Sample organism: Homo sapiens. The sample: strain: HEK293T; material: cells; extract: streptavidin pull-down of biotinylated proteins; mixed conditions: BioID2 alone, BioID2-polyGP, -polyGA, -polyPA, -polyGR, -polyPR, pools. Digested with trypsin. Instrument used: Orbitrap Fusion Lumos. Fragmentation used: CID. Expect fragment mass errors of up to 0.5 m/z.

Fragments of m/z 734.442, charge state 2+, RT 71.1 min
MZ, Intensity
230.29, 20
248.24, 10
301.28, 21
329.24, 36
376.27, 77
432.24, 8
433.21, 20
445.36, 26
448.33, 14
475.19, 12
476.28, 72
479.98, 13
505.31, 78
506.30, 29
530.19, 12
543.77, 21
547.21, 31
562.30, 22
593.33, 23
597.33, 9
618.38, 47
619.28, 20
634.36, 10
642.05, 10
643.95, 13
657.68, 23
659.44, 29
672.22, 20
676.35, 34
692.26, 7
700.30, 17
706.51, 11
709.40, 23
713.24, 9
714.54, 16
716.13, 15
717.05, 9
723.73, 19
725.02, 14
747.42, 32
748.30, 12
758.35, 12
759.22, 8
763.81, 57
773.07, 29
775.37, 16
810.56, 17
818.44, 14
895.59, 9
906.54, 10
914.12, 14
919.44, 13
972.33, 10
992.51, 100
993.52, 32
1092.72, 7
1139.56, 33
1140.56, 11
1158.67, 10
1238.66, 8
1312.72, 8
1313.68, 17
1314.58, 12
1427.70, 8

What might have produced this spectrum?
  [TMT6plex]-VFPWFSVK[TMT6plex]: confident, 99%

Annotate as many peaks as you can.
376.27 is y1 | 475.19 is y2 | 562.30 is y3 | 709.40 is y4 | 895.59 is y5 | 992.51 is y6 | 1139.56 is y7 | 329.24 is b1 | 476.28 is b2 | 906.54 is b5 | 1092.72 is b7 | 692.26 is y4-NH3 | 301.28 is a1 | 448.33 is a2 | 1140.56 is y7+i

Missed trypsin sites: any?
No.